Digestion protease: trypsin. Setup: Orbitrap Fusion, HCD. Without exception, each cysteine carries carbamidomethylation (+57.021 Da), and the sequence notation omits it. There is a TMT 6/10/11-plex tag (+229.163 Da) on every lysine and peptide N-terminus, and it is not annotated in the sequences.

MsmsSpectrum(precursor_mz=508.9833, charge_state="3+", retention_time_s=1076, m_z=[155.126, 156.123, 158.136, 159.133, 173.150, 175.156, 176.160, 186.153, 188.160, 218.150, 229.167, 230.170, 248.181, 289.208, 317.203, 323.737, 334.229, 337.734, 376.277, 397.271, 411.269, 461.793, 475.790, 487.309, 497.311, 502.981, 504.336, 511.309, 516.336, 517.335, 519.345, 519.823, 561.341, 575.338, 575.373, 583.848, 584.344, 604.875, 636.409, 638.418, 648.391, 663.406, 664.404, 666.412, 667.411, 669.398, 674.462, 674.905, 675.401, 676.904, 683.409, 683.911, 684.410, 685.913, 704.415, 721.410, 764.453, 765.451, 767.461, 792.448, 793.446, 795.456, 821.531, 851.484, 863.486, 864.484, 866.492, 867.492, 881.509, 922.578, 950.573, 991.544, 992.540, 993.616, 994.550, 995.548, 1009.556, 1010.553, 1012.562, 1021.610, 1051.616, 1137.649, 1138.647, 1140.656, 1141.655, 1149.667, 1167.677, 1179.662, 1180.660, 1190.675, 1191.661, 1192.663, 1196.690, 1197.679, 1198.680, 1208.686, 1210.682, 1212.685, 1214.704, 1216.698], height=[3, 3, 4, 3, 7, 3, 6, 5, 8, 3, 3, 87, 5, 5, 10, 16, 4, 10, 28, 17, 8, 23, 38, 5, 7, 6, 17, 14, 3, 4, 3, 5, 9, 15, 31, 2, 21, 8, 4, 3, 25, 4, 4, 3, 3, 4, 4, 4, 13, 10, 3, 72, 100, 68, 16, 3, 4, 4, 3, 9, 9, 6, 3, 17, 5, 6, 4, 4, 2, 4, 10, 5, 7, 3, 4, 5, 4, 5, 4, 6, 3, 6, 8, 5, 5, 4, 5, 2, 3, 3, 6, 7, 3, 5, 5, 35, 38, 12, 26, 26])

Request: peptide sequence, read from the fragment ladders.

The precursor m/z of 508.9833 at charge 3+ translates to a neutral mass of 1523.928 Da.

y ions: C-terminus first, starting mass water plus a proton (19.018):
y1 376.277: +357.259 = K(+229.16)
y2 504.336: +128.059 = Q
y3 575.373: +71.037 = A
y4 704.415: +129.042 = E
y5 851.484: +147.069 = F
Last y ion to MH+: 673.45 = a gap, perhaps K(+229.16) + S, after taking off the terminal +229.16

b series, reading in from the N-terminus, initial value a proton (1.007):
b1 317.203: +316.196 = S with the terminal +229.16
b2 674.462: +357.259 = K(+229.16)
b3 821.531: +147.069 = F
b4 950.573: +129.042 = E
b5 1021.610: +71.037 = A
b6 1149.667: +128.057 = Q
Gap between the last b ion and the whole peptide (MH+, less water): 357.26 = K(+229.16)

The matched sequence, SKFEAQK, has a theoretical mass of 1523.928 Da.

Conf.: 99%
Peaks accounted for:
m/z 230.170: whole tag
m/z 475.790: b4++
m/z 575.373: y3
m/z 376.277: y1
m/z 851.484: y5
m/z 504.336: y2
m/z 704.415: y4
m/z 575.338: b6++
m/z 511.309: b5++
m/z 950.573: b4
m/z 337.734: b2++
m/z 317.203: b1
m/z 604.875: y6++
m/z 411.269: b3++
m/z 502.981: p-H2O+++
m/z 1021.610: b5
m/z 487.309: y2-NH3
m/z 289.208: a1
m/z 922.578: a4
m/z 1149.667: b6
m/z 674.462: b2
m/z 821.531: b3
m/z 993.616: a5